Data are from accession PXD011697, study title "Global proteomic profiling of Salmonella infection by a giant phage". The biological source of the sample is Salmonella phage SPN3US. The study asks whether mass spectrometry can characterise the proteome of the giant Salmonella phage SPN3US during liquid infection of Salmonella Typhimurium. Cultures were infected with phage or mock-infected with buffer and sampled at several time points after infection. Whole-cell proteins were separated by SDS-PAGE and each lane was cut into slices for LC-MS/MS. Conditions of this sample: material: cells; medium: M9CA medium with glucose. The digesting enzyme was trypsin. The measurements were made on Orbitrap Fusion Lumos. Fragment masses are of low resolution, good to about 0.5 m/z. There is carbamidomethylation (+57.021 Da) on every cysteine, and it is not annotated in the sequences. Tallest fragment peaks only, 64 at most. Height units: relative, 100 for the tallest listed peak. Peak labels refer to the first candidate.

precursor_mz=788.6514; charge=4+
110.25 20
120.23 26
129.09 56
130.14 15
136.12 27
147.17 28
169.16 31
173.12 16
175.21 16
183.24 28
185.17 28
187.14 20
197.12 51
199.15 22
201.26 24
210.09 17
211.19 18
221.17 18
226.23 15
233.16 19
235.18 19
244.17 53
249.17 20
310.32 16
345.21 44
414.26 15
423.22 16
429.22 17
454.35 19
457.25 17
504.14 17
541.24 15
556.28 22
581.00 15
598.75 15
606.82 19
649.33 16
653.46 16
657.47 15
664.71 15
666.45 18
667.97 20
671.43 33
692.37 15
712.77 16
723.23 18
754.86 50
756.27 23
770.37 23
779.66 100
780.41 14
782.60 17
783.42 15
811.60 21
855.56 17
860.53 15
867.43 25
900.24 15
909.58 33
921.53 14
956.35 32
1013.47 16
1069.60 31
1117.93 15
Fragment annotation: 147.17 y(1)+ | 345.21 y(3)+ | 173.12 y(3)++ | 1013.47 y(9)+ | 754.86 y(13)++ | 811.60 y(14)++ | 909.58 y(16)++ | 249.17 b(2)+ | 457.25 b(4)+ | 556.28 b(5)+ | 671.43 b(6)+ | 867.43 b(8)+ | 921.53 b(17)++ | 129.09 y(1)-H2O+ | 221.17 a(2)+ | 429.22 a(4)+ | 120.23 F immonium | 136.12 Y immonium
Matches: {"TFAHVDPVKEPIPVIPTCHYMM(+15.99)GGIPTK": "weak", "TFAHVDPVKEPIPVIPTCHYM(+15.99)MGGIPTK": "very weak"}
The peaks do not settle the modification site.
Neutral mass: 3150.576 Da